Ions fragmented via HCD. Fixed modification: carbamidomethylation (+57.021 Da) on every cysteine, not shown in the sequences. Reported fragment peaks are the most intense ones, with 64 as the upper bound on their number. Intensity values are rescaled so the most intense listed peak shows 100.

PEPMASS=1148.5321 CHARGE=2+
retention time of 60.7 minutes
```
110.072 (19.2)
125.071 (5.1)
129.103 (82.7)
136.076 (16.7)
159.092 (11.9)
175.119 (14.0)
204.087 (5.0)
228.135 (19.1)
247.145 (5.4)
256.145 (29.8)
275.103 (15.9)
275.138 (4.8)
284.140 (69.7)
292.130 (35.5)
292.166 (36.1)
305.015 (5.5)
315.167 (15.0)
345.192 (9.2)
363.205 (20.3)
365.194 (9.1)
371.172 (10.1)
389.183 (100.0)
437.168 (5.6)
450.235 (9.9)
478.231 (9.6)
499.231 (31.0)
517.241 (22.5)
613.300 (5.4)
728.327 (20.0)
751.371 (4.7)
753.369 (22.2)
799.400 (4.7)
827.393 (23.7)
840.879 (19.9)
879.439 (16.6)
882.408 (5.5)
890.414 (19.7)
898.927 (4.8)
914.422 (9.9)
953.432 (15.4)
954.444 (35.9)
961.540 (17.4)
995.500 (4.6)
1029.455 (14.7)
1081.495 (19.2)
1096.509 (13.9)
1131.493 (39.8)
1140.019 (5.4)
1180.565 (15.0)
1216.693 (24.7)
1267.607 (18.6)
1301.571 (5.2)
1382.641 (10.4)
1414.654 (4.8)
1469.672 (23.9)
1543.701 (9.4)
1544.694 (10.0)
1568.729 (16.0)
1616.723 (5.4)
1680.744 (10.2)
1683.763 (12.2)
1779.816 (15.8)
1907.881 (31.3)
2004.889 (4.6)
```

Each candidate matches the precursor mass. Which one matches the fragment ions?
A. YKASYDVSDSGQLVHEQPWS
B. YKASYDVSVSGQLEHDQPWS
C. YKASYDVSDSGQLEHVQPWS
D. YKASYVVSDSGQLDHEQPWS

The peptide is YKASYDVSDSGQLEHVQPWS (C). Series b and y, matched ions: 26 for A, 19 for B, 30 for C and 13 for D.

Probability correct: 0.99
Fragment annotation: [(292.130, "y2"), (389.183, "y3"), (517.241, "y4"), (753.369, "y6"), (882.408, "y7"), (995.500, "y8"), (1180.565, "y10"), (1267.607, "y11"), (1382.641, "y12"), (1469.672, "y13"), (1568.729, "y14"), (1683.763, "y15"), (2004.889, "y18"), (292.166, "b2"), (363.205, "b3"), (450.235, "b4"), (613.300, "b5"), (728.327, "b6"), (827.393, "b7"), (914.422, "b8"), (1029.455, "b9"), (1301.571, "b12"), (1414.654, "b13"), (1543.701, "b14"), (1680.744, "b15"), (840.879, "b15++"), (1779.816, "b16"), (890.414, "b16++"), (1907.881, "b17"), (954.444, "b17++"), (371.172, "y3-H2O"), (499.231, "y4-H2O"), (275.138, "b2-NH3"), (345.192, "b3-H2O"), (799.400, "a7"), (1140.019, "precursor-NH3++"), (228.135, "VQ internal"), (256.145, "PW-CO internal"), (284.140, "PW internal"), (365.194, "HVQ internal"), (437.168, "ASYD internal"), (110.072, "imm(H)"), (136.076, "imm(Y)"), (159.092, "imm(W)"), (1544.694, "b14 isotope")]